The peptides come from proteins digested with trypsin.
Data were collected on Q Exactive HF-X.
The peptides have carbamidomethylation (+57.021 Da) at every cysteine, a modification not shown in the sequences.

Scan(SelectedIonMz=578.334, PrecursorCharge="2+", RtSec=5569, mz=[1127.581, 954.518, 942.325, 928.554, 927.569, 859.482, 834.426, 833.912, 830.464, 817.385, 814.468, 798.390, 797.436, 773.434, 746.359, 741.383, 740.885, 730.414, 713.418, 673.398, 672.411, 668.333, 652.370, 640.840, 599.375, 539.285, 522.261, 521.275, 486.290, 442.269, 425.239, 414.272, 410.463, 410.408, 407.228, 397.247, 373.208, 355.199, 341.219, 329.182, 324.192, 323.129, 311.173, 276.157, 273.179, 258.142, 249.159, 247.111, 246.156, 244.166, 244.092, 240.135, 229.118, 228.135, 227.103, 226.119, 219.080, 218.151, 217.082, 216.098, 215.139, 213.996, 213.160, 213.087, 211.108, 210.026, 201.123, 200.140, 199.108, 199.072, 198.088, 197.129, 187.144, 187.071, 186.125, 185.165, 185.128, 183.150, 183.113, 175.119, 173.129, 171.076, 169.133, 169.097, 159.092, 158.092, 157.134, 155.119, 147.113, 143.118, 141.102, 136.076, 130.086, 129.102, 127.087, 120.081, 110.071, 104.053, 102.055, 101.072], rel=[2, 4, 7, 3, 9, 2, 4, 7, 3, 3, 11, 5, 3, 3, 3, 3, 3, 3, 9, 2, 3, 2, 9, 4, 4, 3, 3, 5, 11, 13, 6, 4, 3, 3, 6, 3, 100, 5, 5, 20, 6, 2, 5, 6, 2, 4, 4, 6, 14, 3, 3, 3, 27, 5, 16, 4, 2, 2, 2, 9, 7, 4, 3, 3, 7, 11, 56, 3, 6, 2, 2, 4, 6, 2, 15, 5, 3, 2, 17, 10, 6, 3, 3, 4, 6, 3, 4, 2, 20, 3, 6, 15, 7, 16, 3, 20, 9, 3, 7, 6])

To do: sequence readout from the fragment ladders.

Converting the precursor at m/z 578.334 (2+) to neutral mass gives 1154.653 Da.

y series (read from the C-terminus; start 19.018, water plus a proton):
y1 147.113: +128.095 = K
y2 276.157: +129.044 = E
y3 373.208: +97.051 = P
y4 486.290: +113.082 = L/I
y5 599.375: +113.085 = L/I
y6 713.418: +114.043 = N
y7 814.468: +101.050 = T
Subtract the last y ion from the whole peptide (MH+): 341.19 = a gap, not read here

From these steps alone: <gap 341.19>TNLLPEK. Each L may be isoleucine.

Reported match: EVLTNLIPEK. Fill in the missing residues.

EVL weighs 341.195, for the gap of 341.19.
Total: 1154.655 Da calculated, 1154.653 Da from the precursor.

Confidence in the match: 0.99
Fragment annotation:
y1 +K: 147.113
y2 +E: 276.157
y3 +P: 373.208
y4 +I: 486.290
y5 +L: 599.375
y6 +N: 713.418
y7 +T: 814.468
b2 +EV: 229.118
y1-H2O: 129.102
y1-NH3: 130.086
y2-H2O: 258.142
y3-H2O: 355.199
y7-NH3: 797.436
b2-H2O: 211.108
b3-H2O: 324.192
b4-H2O: 425.239
b5-H2O: 539.285
b6-H2O: 652.370
a1: 102.055
a2: 201.123
int(VL-CO): 185.165
int(LT-CO): 187.144
int(LT-H2O): 197.129
int(TN-H2O): 198.088
int(PE-CO): 199.108
int(NL-CO): 200.140
int(VL): 213.160
int(LT): 215.139
int(TN): 216.098
int(PE): 227.103
int(NL): 228.135
int(LTN-H2O): 311.173
int(LTN): 329.182
int(NLI): 341.219
int(LTNL): 442.269